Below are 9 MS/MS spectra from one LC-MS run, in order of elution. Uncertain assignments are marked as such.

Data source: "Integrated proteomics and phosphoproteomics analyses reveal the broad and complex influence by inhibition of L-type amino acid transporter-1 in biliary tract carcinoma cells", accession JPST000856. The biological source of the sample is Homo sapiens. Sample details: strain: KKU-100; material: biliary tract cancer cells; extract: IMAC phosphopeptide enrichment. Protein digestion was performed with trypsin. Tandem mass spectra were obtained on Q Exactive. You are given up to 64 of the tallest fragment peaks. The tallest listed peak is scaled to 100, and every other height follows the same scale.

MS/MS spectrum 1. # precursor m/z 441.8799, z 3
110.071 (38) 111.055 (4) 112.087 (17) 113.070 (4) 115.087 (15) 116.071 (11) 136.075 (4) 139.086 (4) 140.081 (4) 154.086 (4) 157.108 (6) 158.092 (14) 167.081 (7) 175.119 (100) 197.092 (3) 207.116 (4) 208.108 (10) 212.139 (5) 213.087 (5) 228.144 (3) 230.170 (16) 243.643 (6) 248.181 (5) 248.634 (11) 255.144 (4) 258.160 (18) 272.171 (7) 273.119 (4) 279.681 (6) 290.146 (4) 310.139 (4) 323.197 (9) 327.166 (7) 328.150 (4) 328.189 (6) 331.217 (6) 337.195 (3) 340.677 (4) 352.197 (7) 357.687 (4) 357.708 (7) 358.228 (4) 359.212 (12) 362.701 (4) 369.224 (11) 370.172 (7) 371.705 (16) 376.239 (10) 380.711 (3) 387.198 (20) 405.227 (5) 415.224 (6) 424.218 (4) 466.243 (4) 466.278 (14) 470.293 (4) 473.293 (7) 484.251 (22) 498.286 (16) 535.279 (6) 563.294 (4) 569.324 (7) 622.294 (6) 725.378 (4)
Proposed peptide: [TMT6plex]-ERASS[Phospho]PPDR
Match probability: 70%
Also possible: [TMT6plex]-ERAS[Phospho]SPPDR (25%)
Protein match: Arginine and glutamate-rich protein 1 (ARGLU1, Q9NWB6)
Ions assigned, taking the likeliest candidate:
175.119 → y1
290.146 → y2
387.198 → y3
484.251 → y4
359.212 → b1
258.160 → b2²⁺
337.195 → b4²⁺
157.108 → y1-H2O
158.092 → y1-NH3
273.119 → y2-NH3
370.172 → y3-NH3
466.243 → y4-H2O
498.286 → b2-NH3
569.324 → b3-NH3
328.189 → b4-H2O²⁺
371.705 → b5-H3PO4²⁺
331.217 → a1
213.087 → PD internal
228.144 → RA internal
310.139 → PPD internal
112.087 → R-NH3 immonium
230.170 → cleaved tag

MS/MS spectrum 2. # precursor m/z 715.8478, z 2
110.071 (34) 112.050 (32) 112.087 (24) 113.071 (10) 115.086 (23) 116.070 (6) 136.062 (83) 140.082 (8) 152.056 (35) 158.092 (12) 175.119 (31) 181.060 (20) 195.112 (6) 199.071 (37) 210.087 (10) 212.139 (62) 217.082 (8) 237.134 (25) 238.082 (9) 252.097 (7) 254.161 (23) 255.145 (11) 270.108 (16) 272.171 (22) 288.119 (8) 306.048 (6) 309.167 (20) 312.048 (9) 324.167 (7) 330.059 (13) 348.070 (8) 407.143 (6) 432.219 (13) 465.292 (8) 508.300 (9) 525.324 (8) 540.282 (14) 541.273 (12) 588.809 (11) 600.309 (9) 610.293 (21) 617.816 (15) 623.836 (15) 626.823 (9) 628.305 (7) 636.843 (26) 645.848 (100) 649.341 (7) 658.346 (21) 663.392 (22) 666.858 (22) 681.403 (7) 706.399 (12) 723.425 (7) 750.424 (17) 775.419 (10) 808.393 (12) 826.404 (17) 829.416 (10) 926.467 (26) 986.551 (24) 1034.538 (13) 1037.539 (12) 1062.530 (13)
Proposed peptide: [Acetyl]-SSAPRS[Phospho]PTPRPR
Match probability: 95%
Protein match: Beta-parvin (PARVB, Q9HBI1)
Stretches of unproven order: S1-S2, P4-R5, P7-T8, P9-R10
Ions assigned:
175.119 → y1
272.171 → y2
525.324 → y4
723.425 → y6
217.082 → b2
288.119 → b3
541.273 → b5
158.092 → y1-NH3
254.161 → y2-H2O
255.145 → y2-NH3
508.300 → y4-NH3
706.399 → y6-NH3
199.071 → b2-H2O
270.108 → b3-H2O
610.293 → b6-H3PO4
808.393 → b8-H3PO4
666.858 → precursor-H3PO4²⁺
112.087 → R-NH3 immonium

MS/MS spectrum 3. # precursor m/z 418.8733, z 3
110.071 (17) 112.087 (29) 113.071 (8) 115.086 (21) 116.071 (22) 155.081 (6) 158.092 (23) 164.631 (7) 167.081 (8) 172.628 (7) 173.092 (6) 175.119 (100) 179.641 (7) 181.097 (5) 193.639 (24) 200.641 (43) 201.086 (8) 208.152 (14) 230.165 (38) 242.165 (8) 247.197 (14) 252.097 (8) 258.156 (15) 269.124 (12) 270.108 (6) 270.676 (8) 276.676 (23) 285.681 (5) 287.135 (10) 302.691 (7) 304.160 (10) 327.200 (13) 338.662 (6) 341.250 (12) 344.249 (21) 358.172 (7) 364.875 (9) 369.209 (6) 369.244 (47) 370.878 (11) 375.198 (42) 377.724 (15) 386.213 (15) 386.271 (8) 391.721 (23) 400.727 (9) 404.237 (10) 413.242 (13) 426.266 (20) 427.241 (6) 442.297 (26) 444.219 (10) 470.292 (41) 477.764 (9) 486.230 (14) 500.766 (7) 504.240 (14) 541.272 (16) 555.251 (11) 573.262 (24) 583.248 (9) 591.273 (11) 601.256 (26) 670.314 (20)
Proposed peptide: [TMT6plex]-RTPS[Phospho]EAER
Match probability: 70%
Also possible: [TMT6plex]-RT[Phospho]PSEAER (25%)
Protein match: Numb-like protein (NUMBL, Q9Y6R0)
Ions assigned, taking the likeliest candidate:
175.119 → y1
304.160 → y2
375.198 → y3
504.240 → y4
386.271 → b1
193.639 → b1²⁺
158.092 → y1-NH3
287.135 → y2-NH3
358.172 → y3-NH3
486.230 → y4-H2O
573.262 → y5-H3PO4
670.314 → y6-H3PO4
470.292 → b2-NH3
327.200 → b4-H3PO4²⁺
391.721 → b5-H3PO4²⁺
427.241 → b6-H3PO4²⁺
386.213 → precursor-H3PO4³⁺
112.087 → R-NH3 immonium

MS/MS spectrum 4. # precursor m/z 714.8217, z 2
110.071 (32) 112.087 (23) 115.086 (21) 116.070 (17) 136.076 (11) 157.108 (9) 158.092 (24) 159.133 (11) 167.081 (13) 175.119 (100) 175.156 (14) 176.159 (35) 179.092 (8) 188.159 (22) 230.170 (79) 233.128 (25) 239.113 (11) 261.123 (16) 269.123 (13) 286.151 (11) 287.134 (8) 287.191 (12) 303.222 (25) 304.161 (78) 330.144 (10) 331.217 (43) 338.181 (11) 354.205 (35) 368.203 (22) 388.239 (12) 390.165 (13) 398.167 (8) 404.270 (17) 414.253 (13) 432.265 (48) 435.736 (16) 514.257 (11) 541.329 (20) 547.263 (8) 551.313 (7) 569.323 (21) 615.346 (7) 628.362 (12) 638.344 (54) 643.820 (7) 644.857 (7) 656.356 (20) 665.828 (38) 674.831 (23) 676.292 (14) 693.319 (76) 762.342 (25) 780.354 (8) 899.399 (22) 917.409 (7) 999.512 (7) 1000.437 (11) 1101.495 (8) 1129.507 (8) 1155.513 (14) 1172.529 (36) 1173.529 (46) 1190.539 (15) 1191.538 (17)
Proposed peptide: [TMT6plex]-TTHS[Phospho]PYEER
Match probability: 99%
Protein match: Putative RNA-binding protein 15B (RBM15B, Q8NDT2)
Stretches of unproven order: P5-E7
Ions assigned:
175.119 → y1
304.161 → y2
693.319 → y5
331.217 → b1
432.265 → b2
569.323 → b3
157.108 → y1-H2O
158.092 → y1-NH3
286.151 → y2-H2O
287.134 → y2-NH3
676.292 → y5-NH3
762.342 → y6-H3PO4
899.399 → y7-H3PO4
1000.437 → y8-H3PO4
414.253 → b2-H2O
551.313 → b3-H2O
638.344 → b4-H3PO4
368.203 → b5-H3PO4²⁺
514.257 → b7-H3PO4²⁺
303.222 → a1
404.270 → a2
541.329 → a3
665.828 → precursor-H3PO4²⁺
233.128 → PY-CO internal
239.113 → TH internal
261.123 → PY internal
390.165 → PYE internal
110.071 → H immonium
112.087 → R-NH3 immonium
136.076 → Y immonium
230.170 → cleaved tag

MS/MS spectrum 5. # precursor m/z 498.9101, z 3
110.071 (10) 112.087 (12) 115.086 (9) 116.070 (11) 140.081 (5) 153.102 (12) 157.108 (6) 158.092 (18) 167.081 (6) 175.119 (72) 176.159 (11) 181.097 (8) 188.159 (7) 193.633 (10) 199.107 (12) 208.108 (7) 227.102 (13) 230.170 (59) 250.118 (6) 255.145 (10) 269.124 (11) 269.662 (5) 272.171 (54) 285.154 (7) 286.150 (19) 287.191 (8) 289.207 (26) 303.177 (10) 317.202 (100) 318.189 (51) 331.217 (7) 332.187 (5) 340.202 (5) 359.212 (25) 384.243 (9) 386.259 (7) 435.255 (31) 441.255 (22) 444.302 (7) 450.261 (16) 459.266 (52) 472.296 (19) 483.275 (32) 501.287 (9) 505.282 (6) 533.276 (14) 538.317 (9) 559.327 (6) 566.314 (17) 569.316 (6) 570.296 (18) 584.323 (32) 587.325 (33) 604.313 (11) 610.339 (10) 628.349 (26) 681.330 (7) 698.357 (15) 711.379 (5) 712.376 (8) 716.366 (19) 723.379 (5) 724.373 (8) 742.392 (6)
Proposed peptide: [TMT6plex]-SPST[Phospho]PEQGVQR
Match probability: 95%
Also possible: [TMT6plex]-SPS[Phospho]TPEQGVQR (5%)
Protein match: Protein Aster-B (GRAMD1B, Q3KR37)
Stretches of unproven order: P2-S3, T4-P5, G8-V9
Ions assigned, taking the likeliest candidate:
175.119 → y1
303.177 → y2
459.266 → y4
587.325 → y5
716.366 → y6
317.202 → b1
501.287 → b3
157.108 → y1-H2O
158.092 → y1-NH3
286.150 → y2-NH3
441.255 → y4-H2O
570.296 → y5-NH3
698.357 → y6-H2O
483.275 → b3-H2O
584.323 → b4-H3PO4
289.207 → a1
386.259 → a2
199.107 → PE-CO internal
227.102 → PE internal
285.154 → QGV internal
112.087 → R-NH3 immonium
230.170 → cleaved tag

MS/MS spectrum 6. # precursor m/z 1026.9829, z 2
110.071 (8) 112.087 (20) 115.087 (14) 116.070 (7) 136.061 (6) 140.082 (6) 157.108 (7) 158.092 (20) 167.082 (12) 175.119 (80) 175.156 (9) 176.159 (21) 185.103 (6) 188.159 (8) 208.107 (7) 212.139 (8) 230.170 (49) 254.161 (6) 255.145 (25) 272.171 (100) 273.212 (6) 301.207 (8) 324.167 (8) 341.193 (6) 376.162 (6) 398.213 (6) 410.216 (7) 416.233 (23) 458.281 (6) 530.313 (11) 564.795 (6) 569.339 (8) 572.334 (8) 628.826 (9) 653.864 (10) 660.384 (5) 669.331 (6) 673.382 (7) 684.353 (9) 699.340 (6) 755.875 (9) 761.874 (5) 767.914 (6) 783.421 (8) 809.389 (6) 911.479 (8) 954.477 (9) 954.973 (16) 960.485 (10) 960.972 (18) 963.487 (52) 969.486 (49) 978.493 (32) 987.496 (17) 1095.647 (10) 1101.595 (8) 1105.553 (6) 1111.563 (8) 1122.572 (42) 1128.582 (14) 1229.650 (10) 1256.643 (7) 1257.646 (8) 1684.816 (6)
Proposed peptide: [TMT6plex]-ADREVQAEQPSSSS[Phospho]PR
Match probability: 90%
Protein match: RNA-binding motif protein, X-linked 2 (RBMX2, Q9Y388)
Stretches of unproven order: E4-E8, P10-S14
Ions assigned:
175.119 → y1
272.171 → y2
301.207 → b1
416.233 → b2
572.334 → b3
1128.582 → b8
564.795 → b8²⁺
1256.643 → b9
628.826 → b9²⁺
157.108 → y1-H2O
158.092 → y1-NH3
254.161 → y2-H2O
255.145 → y2-NH3
341.193 → y3-H3PO4
699.340 → y7-H3PO4
684.353 → b4-NH3
783.421 → b5-NH3
911.479 → b6-NH3
1111.563 → b8-NH3
755.875 → b12-NH3²⁺
273.212 → a1
112.087 → R-NH3 immonium
230.170 → cleaved tag
1257.646 → b9 13C

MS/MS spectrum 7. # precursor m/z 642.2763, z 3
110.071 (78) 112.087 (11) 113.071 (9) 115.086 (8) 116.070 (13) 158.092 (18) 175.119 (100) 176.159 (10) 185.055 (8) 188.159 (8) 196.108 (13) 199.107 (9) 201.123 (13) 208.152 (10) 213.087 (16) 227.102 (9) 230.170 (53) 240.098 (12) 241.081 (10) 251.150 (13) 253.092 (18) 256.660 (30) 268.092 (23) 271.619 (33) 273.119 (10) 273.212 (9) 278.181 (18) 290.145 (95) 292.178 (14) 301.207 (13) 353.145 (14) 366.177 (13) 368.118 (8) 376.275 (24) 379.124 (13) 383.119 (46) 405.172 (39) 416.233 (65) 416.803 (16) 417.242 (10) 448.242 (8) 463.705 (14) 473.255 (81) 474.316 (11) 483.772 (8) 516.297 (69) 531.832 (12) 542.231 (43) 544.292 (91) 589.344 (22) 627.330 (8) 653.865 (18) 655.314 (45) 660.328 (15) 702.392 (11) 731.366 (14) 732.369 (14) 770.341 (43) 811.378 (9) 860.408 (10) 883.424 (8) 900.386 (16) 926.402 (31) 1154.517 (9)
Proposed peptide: [TMT6plex]-ADGATS[Phospho]DDLDLHDDR
Match probability: 60%
Also possible: [TMT6plex]-ADGAT[Phospho]SDDLDLHDDR (35%)
Protein match: Tight junction protein 1 (TJP1, Q07157)
Ions assigned, taking the likeliest candidate:
175.119 → y1
290.145 → y2
405.172 → y3
542.231 → y4
271.619 → y4²⁺
655.314 → y5
770.341 → y6
883.424 → y7
301.207 → b1
416.233 → b2
473.255 → b3
544.292 → b4
158.092 → y1-NH3
273.119 → y2-NH3
627.330 → b5-H2O
273.212 → a1
516.297 → a4
251.150 → LH internal
253.092 → HD internal
366.177 → DLH internal
368.118 → HDD internal
110.071 → H immonium
112.087 → R-NH3 immonium
230.170 → cleaved tag

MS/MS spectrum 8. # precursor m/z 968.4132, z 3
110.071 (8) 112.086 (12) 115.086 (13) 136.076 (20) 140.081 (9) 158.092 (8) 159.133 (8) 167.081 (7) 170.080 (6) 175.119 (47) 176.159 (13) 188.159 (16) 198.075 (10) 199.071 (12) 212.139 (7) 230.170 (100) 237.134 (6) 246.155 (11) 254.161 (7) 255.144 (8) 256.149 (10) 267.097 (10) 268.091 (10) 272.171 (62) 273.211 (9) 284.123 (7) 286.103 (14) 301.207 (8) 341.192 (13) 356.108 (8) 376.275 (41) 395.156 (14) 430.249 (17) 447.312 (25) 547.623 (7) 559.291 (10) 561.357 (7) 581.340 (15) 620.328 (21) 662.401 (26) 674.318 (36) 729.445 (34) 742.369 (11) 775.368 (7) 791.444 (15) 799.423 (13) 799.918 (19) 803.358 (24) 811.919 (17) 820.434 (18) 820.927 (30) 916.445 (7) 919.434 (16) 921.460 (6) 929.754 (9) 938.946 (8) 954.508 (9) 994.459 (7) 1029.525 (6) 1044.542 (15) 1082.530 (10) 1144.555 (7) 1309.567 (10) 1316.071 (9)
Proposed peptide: [Acetyl]-SS[Phospho]SSSSPRETYEEDREYESQAK[TMT6plex]
Match probability: 20%
Also possible: [Acetyl]-SSSSSS[Phospho]PRETYEEDREYESQAK[TMT6plex] (20%); [Acetyl]-S[Phospho]SSSSSPRETYEEDREYESQAK[TMT6plex] (15%); [Acetyl]-SSS[Phospho]SSSPRETYEEDREYESQAK[TMT6plex] (15%)
Ions assigned, taking the likeliest candidate:
376.275 → y1
447.312 → y2
662.401 → y4
791.444 → y5
954.508 → y6
620.328 → y8²⁺
742.369 → y10²⁺
938.946 → y13²⁺
994.459 → y14-H2O²⁺
199.071 → b2-H3PO4
286.103 → b3-H3PO4
341.192 → SPR internal
112.086 → R-NH3 immonium
136.076 → Y immonium
230.170 → cleaved tag

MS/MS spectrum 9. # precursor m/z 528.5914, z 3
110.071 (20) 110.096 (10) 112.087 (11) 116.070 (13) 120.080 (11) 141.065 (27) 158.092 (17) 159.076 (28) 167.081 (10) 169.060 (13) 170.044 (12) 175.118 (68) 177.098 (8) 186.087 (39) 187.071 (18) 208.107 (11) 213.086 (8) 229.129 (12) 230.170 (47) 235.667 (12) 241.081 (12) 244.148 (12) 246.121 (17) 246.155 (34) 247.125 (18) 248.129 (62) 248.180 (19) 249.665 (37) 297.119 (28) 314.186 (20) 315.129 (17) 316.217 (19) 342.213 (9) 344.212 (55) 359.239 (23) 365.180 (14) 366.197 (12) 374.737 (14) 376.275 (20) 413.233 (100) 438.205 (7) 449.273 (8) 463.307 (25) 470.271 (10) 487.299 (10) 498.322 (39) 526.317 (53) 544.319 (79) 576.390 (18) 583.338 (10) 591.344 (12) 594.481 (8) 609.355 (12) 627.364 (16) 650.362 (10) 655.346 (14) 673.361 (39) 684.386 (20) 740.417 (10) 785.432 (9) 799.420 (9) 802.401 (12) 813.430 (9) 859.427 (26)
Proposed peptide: [TMT6plex]-NS[Phospho]LTGEEGQLAR
Match probability: 98%
Protein match: Sphingosine-1-phosphate phosphatase 1 (SGPP1, Q9BX95)
Stretches of unproven order: S2-T4
Ions assigned:
175.118 → y1
246.155 → y2
359.239 → y3
487.299 → y4
544.319 → y5
673.361 → y6
802.401 → y7
859.427 → y8
344.212 → b1
158.092 → y1-NH3
229.129 → y2-NH3
342.213 → y3-NH3
470.271 → y4-NH3
655.346 → y6-H2O
413.233 → b2-H3PO4
526.317 → b3-H3PO4
627.364 → b4-H3PO4
684.386 → b5-H3PO4
813.430 → b6-H3PO4
316.217 → a1
141.065 → TG-H2O internal
159.076 → TG internal
169.060 → GE-H2O internal
186.087 → GQ internal
187.071 → GE internal
297.119 → EGQ-H2O internal
315.129 → EGQ internal
112.087 → R-NH3 immonium
230.170 → cleaved tag